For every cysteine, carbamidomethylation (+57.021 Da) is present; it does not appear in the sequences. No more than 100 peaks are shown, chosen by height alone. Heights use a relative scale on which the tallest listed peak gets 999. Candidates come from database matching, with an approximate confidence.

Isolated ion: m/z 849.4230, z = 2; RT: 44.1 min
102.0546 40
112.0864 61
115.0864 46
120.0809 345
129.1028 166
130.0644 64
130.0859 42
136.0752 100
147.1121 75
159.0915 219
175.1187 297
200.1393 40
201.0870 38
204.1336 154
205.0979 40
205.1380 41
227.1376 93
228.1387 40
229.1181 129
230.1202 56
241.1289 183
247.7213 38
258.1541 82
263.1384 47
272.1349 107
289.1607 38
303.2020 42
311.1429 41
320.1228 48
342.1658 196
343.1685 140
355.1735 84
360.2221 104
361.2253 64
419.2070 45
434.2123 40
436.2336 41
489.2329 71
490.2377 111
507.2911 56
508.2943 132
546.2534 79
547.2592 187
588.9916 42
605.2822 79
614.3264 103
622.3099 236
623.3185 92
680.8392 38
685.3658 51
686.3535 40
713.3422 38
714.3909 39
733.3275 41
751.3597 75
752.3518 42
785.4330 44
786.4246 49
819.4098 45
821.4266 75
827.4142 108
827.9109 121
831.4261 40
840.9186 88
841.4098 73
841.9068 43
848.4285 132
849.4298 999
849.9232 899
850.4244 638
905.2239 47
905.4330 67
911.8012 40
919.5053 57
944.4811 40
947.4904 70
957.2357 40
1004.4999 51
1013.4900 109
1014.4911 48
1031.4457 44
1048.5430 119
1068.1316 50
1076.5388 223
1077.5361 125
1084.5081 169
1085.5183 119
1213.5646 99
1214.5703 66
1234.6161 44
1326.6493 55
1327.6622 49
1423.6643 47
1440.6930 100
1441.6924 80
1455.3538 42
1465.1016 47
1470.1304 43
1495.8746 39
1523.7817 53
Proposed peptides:
1) TRNLEAYVEWFNR (99%)
Order not shown by the fragments: T1-R2, Y7-V8
Ion assignments:
immonium E	102.0546
immonium R-17	112.0864
immonium F	120.0809
immonium Y	136.0752
immonium W	159.0915
y1	175.1187
internal-EA	201.0870
internal-VE	229.1181
b2-17	241.1289
b2	258.1541
internal-YV	263.1384
y2-17	272.1349
y2	289.1607
b3-17	355.1735
y3-17	419.2070
y3	436.2336
y4-17	605.2822
b5	614.3264
y4	622.3099
y4+i	623.3185
b6	685.3658
y5-18	733.3275
y5	751.3597
parent-17^2	840.9186
parent^2	849.4298
a8	919.5053
b8	947.4904
y7	1013.4900
y7+i	1014.4911
a9	1048.5430
b9	1076.5388
b9+i	1077.5361
y8	1084.5081
y8+i	1085.5183
y9	1213.5646
y9+i	1214.5703
y10	1326.6493
y10+i	1327.6622
y11-17	1423.6643
y11	1440.6930
y11+i	1441.6924

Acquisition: Sample details: run type: standard. Fragmentation was carried out by HCD. Sample: chemically synthesised peptides.